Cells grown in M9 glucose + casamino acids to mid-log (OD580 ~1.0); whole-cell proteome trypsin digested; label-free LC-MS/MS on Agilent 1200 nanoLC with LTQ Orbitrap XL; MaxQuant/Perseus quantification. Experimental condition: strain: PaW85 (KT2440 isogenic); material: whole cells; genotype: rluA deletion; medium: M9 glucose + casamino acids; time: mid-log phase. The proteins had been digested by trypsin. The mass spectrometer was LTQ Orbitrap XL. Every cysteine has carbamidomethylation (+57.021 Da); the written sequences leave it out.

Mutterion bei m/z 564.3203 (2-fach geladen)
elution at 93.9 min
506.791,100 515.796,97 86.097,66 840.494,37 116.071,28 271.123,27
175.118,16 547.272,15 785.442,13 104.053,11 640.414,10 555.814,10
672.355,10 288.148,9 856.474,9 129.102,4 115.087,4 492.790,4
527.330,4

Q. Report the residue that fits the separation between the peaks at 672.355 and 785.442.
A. The gap equals 113.087 and corresponds to leucine or isoleucine (L/I), which has a residue mass of 113.084.

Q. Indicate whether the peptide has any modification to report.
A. No reportable modification.

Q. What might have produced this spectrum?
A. {"MRAELALARP": "high, 99%"}

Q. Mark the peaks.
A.
y1	116.071
y5	527.330
y6	640.414
y8	840.494
b2	288.148
b6	672.355
b7	785.442
b8	856.474
b9++	506.791
b2-NH3	271.123
p-NH3++	555.814
immonium L/I	86.097
immonium M	104.053

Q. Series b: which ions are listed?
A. b2, b6, b7, b8 and b9.

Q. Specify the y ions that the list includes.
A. y1, y5, y6 and y8.

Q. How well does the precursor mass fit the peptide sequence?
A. A theoretical m/z of 564.3213 puts the error at -1.8 ppm.

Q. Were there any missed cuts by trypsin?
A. The peptide has 1, after R2.